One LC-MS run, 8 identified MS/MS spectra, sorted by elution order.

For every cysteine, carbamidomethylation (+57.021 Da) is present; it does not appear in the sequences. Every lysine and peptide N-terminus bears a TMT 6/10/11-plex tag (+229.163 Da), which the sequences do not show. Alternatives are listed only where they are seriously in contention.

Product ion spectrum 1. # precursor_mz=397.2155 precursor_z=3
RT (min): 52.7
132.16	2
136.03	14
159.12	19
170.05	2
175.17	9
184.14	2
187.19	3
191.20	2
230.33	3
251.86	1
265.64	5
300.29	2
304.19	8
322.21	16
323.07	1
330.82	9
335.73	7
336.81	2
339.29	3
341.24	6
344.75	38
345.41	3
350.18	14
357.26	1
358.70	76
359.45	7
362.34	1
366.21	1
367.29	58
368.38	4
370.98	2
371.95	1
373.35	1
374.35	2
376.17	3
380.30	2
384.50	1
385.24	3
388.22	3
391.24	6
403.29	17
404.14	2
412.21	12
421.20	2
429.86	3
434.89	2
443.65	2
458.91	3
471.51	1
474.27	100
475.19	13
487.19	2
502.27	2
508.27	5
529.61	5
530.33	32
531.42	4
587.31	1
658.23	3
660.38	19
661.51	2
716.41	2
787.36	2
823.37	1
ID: HYWAVER
Assignment confidence: 0.99
Labelled peaks:
ion	m/z
immonium Y	136.03
immonium W	159.12
y1	175.17
b2++	265.64
y2	304.19
y5++	330.82
a1	339.29
b3++	358.70
b1	367.29
b1 M+1	368.38
y3	403.29
y3 M+1	404.14
y6++	412.21
y4	474.27
y4 M+1	475.19
b6++	508.27
b2	530.33
b2 M+1	531.42
y5	660.38
y5 M+1	661.51
b3	716.41

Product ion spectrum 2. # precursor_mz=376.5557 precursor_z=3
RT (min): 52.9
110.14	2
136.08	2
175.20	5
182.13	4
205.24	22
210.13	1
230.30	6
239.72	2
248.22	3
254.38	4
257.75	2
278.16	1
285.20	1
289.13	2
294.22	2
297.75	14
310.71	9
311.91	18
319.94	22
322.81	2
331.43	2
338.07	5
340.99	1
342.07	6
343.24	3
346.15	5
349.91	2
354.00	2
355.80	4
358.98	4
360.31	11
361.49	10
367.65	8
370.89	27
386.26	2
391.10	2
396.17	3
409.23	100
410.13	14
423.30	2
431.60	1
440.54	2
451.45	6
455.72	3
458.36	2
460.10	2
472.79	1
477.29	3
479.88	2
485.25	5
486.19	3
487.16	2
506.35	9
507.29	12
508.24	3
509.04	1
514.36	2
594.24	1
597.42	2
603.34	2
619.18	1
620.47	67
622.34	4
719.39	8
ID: LYNVPHR
Assignment confidence: 0.99
Labelled peaks:
ion	m/z
immonium H	110.14
immonium Y	136.08
y1	175.20
y3++	205.24
y2-H2O	294.22
b3++	310.71
y5++	311.91
b4++	360.31
p-H2O+++	370.89
y3	409.23
y3 M+1	410.13
b6++	477.29
b2	506.35
b3-NH3	603.34
b3	620.47
y5	622.34
b4	719.39

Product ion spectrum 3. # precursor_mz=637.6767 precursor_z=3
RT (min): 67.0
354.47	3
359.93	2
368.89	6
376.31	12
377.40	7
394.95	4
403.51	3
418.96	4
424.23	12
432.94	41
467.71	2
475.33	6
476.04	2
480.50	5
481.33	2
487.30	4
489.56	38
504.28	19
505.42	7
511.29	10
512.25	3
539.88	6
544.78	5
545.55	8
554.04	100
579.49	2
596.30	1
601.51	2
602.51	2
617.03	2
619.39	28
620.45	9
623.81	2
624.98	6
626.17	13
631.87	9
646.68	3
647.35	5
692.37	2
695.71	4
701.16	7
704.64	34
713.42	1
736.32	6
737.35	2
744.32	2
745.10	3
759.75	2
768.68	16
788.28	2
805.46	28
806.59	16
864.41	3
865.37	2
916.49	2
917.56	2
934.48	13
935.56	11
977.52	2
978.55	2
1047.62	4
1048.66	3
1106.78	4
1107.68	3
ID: GHSPQQLEWDQK
Assignment confidence: 0.99
Labelled peaks:
ion	m/z
y1	376.31
b2	424.23
b6++	432.94
y2-NH3	487.30
b7++	489.56
y2	504.28
y2 M+1	505.42
b3	511.29
b3 M+1	512.25
b8++	554.04
y3	619.39
y3 M+1	620.45
p-H2O+++	631.87
b10++	704.64
b5	736.32
b5 M+1	737.35
b11++	768.68
y4	805.46
y4 M+1	806.59
b6	864.41
y5	934.48
b7	977.52
b7 M+1	978.55
y6	1047.62
y6 M+1	1048.66

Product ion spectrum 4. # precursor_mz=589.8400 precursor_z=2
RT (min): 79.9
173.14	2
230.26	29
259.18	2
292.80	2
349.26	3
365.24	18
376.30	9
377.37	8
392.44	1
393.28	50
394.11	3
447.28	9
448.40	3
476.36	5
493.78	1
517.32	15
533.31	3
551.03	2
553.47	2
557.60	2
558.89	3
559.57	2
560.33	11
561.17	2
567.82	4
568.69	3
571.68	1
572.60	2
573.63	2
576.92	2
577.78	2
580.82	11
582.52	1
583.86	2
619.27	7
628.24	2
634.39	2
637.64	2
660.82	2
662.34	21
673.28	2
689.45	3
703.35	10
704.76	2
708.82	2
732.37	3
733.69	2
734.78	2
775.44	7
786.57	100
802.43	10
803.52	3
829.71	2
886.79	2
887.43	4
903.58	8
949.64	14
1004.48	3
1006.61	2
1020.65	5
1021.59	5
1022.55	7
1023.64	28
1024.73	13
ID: FVGELQTR
Assignment confidence: 0.99
Labelled peaks:
ion	m/z
a1	349.26
b2	476.36
y4	517.32
b3	533.31
p-H2O++	580.82
y5-H2O	628.24
b4	662.34
y6	703.35
b5	775.44
y7	802.43
y7 M+1	803.52
b6	903.58
b7	1004.48

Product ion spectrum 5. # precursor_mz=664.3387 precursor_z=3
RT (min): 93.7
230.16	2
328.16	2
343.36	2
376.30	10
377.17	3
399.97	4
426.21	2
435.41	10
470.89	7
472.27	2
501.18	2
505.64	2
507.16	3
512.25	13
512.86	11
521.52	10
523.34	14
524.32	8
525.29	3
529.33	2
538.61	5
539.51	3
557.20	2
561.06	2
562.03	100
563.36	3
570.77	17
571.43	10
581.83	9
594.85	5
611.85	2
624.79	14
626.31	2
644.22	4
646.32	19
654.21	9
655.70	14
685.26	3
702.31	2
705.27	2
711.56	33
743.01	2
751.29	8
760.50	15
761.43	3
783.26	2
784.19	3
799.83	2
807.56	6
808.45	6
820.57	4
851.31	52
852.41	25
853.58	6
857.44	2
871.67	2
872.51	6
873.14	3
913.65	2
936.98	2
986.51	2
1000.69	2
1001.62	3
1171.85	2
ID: AQQQIAATVPDDFSDR
Assignment confidence: 0.90
Labelled peaks:
ion	m/z
b6++	435.41
y4-NH3	507.16
b8-H2O++	512.25
b8++	521.52
a3	529.33
b3	557.20
y10++	562.03
b9++	570.77
y12++	654.21
b4	685.26
y7	851.31
y7 M+1	852.41

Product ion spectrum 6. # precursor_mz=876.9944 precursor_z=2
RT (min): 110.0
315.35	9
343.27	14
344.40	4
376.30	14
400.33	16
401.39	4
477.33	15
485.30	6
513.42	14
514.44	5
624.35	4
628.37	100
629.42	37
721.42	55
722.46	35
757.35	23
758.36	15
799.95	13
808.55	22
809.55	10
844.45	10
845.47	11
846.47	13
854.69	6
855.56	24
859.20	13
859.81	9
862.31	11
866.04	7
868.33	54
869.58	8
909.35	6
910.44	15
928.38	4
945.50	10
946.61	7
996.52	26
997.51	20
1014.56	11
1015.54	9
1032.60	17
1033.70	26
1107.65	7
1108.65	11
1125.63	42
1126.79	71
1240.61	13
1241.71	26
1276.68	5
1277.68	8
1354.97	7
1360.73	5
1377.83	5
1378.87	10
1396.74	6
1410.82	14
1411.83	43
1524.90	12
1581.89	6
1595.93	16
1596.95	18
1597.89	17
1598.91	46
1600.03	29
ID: IGIDESTSPFTK
Assignment confidence: 0.99
Labelled peaks:
ion	m/z
a1	315.35
b1	343.27
y1	376.30
b2	400.33
b2 M+1	401.39
y2	477.33
a3	485.30
b3	513.42
b3 M+1	514.44
y3	624.35
b4	628.37
b4 M+1	629.42
y4	721.42
b5	757.35
y5	808.55
y5 M+1	809.55
b6	844.45
p-H2O++	868.33
b7	945.50
b7 M+1	946.61
y7	996.52
y7 M+1	997.51
b8-H2O	1014.56
b8	1032.60
y8-H2O	1107.65
y8-NH3	1108.65
y8	1125.63
y9	1240.61
b10	1276.68
b11-NH3	1360.73
b11	1377.83
y11	1410.82

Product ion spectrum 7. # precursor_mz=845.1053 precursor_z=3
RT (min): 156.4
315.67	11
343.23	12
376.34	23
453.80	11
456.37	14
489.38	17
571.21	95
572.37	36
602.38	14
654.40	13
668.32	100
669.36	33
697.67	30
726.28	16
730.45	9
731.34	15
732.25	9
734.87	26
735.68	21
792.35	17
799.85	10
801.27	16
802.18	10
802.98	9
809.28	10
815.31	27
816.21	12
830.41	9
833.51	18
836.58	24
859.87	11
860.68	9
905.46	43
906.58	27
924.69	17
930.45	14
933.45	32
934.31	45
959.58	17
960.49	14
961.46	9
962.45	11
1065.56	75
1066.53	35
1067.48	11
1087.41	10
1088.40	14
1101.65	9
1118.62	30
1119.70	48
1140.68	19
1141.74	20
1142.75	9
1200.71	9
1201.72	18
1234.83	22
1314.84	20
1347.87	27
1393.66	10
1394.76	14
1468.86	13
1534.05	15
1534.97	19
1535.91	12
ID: SIAGSFLCPSGSPLDFPPLEGR
Assignment confidence: 0.90
Labelled peaks:
ion	m/z
y5	571.21
y5 M+1	572.37
y6	668.32
y6 M+1	669.36
b12++	697.67
y14++	734.87
b6	792.35
y7	815.31
y7 M+1	816.21
b15++	859.87
b7	905.46
b7 M+1	906.58
b16-H2O++	924.69
y8	930.45
b16++	933.45
b8	1065.56
b8 M+1	1066.53
b19++	1087.41
y10	1140.68
b12	1393.66
y14	1468.86

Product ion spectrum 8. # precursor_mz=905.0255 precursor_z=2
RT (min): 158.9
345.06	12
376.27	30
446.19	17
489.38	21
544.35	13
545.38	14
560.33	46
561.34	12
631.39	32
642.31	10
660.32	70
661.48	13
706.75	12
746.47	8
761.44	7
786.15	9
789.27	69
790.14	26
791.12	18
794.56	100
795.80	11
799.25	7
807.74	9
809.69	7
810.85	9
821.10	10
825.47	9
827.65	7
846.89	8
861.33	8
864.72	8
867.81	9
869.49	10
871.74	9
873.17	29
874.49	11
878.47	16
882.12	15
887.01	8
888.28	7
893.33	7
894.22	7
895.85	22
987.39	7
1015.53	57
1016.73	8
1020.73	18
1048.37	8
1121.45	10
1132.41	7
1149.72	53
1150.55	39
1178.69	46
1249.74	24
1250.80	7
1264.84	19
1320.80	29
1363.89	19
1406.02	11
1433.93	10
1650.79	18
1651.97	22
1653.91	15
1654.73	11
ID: DTVDELIYAALK
Assignment confidence: 0.99
Labelled peaks:
ion	m/z
b1	345.06
y1	376.27
b2	446.19
y2	489.38
b3	545.38
y3	560.33
y3 M+1	561.34
y4	631.39
b4-H2O	642.31
b4	660.32
b4 M+1	661.48
a5	761.44
b5	789.27
b5 M+1	790.14
y5	794.56
a6	874.49
p-H2O++	895.85
b7	1015.53
b7 M+1	1016.73
y7	1020.73
y8	1149.72
y8 M+1	1150.55
b8	1178.69
b9	1249.74
b9 M+1	1250.80
y9	1264.84
b10	1320.80
y10	1363.89
b11	1433.93

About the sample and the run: The sample is from Paratrimastix pyriformis. Peptides were produced with trypsin as the protease. Spectra from Orbitrap Fusion, fragmentation method CID. Fragment m/z values are accurate only to about 0.5.